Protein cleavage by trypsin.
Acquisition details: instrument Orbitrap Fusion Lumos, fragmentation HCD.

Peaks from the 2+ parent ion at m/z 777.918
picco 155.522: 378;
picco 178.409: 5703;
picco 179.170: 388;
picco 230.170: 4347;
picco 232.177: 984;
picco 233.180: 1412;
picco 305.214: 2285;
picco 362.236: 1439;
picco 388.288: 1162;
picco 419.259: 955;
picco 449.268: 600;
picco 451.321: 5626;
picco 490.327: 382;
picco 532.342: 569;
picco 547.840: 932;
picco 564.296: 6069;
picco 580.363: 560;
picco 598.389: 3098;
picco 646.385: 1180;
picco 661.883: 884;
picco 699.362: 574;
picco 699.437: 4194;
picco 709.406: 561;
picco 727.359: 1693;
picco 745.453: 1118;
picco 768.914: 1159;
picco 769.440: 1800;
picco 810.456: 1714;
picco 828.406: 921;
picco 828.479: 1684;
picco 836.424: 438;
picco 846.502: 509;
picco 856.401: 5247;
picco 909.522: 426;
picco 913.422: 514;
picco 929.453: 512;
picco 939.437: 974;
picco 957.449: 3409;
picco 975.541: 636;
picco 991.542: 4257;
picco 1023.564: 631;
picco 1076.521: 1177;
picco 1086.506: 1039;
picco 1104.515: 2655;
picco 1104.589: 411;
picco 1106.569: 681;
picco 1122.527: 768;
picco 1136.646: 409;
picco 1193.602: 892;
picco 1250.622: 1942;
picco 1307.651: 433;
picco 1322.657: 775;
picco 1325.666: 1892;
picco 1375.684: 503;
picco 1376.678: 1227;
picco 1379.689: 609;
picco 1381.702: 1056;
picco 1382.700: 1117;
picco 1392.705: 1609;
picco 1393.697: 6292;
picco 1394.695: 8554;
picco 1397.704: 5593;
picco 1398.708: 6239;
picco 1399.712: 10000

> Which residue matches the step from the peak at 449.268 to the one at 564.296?
The gap comes to 115.028. The residue that fits is aspartate (D), residue mass 115.027.

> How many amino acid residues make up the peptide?
It has 8 residues.

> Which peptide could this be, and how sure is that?
(tmtpro)-GSDYETFK(tmtpro)
Chance of being right: 0.99

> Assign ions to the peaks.
451.321 is y1, 598.389 is y2, 699.437 is y3, 828.479 is y4, 991.542 is y5, 1106.569 is y6, 1193.602 is y7, 362.236 is b1, 449.268 is b2, 564.296 is b3, 727.359 is b4, 856.401 is b5, 957.449 is b6, 1104.515 is b7, 939.437 is b6-H2O, 1086.506 is b7-H2O, 699.362 is a4, 828.406 is a5, 929.453 is a6, 1076.521 is a7, 768.914 is p-H2O^2, 305.214 is intact tag

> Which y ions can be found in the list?
y1, y2, y3, y4, y5, y6 and y7.